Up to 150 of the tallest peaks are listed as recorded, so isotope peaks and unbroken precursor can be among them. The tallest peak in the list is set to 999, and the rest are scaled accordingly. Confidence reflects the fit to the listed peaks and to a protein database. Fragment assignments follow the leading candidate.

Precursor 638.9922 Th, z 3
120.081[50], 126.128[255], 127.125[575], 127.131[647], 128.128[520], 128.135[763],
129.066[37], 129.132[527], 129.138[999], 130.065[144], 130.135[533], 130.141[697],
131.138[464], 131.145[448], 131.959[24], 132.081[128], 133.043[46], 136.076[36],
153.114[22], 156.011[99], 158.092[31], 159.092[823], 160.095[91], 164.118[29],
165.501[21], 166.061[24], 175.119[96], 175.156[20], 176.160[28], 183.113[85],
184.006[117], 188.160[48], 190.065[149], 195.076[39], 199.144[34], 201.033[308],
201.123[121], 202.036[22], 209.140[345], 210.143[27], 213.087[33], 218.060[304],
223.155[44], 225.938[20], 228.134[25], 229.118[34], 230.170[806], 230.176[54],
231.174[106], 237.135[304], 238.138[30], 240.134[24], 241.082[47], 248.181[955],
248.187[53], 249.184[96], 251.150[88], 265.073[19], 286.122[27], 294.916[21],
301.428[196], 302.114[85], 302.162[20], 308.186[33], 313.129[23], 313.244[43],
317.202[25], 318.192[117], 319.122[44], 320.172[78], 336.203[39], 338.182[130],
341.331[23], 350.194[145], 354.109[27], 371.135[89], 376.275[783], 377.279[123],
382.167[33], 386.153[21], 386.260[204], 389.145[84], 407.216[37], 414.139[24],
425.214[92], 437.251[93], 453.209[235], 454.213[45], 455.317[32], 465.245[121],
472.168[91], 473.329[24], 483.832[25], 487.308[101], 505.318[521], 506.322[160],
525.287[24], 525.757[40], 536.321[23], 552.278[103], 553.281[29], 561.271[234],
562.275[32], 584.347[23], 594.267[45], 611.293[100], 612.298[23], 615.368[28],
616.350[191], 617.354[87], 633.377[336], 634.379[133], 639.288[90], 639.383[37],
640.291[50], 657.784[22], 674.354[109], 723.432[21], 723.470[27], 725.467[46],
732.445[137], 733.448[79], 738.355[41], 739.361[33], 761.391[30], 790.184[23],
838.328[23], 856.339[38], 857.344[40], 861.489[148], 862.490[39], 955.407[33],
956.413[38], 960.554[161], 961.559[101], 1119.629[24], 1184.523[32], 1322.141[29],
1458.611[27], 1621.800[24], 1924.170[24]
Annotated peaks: 376.275 is y1, 505.318 is y2, 633.377 is y3, 732.445 is y4, 861.489 is y5, 960.554 is y6, 218.060 is b2, 856.339 is b7, 955.407 is b8, 487.308 is y2-H2O, 615.368 is y3-H2O, 616.350 is y3-NH3, 308.186 is y3-H2O 2+, 838.328 is b7-H2O, 190.065 is a2, 320.172 is int. SIH-H2O, 336.203 is int. HVV, 338.182 is int. SIH, 371.135 is int. WDS-H2O, 389.145 is int. WDS, 437.251 is int. SIHV, 453.209 is int. DSIH, 465.245 is int. HVVE, 133.043 is imm C(cam), 159.092 is imm W, 230.170 is cleaved tag, 126.128 is reporter, 127.125 is reporter, 127.131 is reporter, 128.128 is reporter, 128.135 is reporter, 129.132 is reporter, 129.138 is reporter, 130.135 is reporter, 130.141 is reporter, 131.138 is reporter, 131.145 is reporter, 160.095 is imm W iso1, 231.174 is cleaved tag iso1, 377.279 is y1 iso1, 454.213 is int. DSIH iso1, 506.322 is y2 iso1, 617.354 is y3-NH3 iso1, 634.379 is y3 iso1, 733.448 is y4 iso1, 857.344 is b7 iso1, 862.490 is y5 iso1, 956.413 is b8 iso1, 961.559 is y6 iso1
Possible identities:
1. GC[Carbamidomethyl]WDSIHVVEVQEK[TMT6plex] - 99%
Modifications: carbamidomethylation on C2 and a TMT 6/10/11-plex tag on K14 | Elemental formula: C81[13C]4H132N21[15N]O26S | Calculated mass: 1913.9508 Da | Protein's organism: Mus musculus | Measured neutral mass: 1913.955 Da | Residues whose order the peaks leave open: G1-C2, W3-H7

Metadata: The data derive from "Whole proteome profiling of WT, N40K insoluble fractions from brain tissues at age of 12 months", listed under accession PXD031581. The sample under study is from Mus musculus. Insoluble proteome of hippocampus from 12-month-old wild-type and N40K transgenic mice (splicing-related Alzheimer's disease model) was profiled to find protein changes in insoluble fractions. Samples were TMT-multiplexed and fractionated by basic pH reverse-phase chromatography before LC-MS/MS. Sample details: run type: fraction series; material: hippocampus; time: 12 months of age; extract: RIPA-insoluble fraction (8 M urea, 2% SDS); tmt mix: wild type and N40K transgenic; fraction: 30. Peptides were produced with trypsin as the protease. Tandem mass spectra were obtained on Q Exactive HF by means of HCD fragmentation.